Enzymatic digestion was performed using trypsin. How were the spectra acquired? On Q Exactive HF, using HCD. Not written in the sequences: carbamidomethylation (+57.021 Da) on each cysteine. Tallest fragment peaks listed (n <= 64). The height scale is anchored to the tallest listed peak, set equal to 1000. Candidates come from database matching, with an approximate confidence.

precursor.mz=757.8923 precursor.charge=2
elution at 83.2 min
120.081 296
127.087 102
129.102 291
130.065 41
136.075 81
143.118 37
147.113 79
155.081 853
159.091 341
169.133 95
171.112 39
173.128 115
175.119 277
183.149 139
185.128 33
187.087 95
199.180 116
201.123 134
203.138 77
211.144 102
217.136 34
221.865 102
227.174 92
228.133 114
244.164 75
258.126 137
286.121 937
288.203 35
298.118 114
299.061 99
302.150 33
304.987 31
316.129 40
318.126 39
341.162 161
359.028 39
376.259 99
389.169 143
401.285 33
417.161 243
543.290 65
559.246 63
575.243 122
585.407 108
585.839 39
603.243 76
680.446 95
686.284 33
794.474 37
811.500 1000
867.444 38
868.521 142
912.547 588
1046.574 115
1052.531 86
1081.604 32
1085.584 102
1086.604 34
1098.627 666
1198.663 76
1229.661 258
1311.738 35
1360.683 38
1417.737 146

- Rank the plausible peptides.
  1. PGMMWTPELALLR	99%

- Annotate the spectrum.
  127.087 a2, 155.081 b2, 159.091 immonium W, 175.119 y1, 185.128 internal-LA, 199.180 internal-LL-CO, 227.174 internal-LL, 258.126 a3, 286.121 b3, 288.203 y2, 318.126 internal-MW, 389.169 a4, 401.285 y3, 417.161 b4, 575.243 a5, 585.407 y5, 603.243 b5, 794.474 y7-NH3, 811.500 y7, 912.547 y8, 1081.604 y9-NH3, 1098.627 y9, 1229.661 y10, 1417.737 y12

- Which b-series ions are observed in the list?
  b2, b3, b4 and b5.

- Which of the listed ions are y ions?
  y1, y2, y3, y5, y7, y8, y9, y10 and y12.

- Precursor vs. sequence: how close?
  Against the calculated m/z of 757.8965, the error is -5.6 ppm.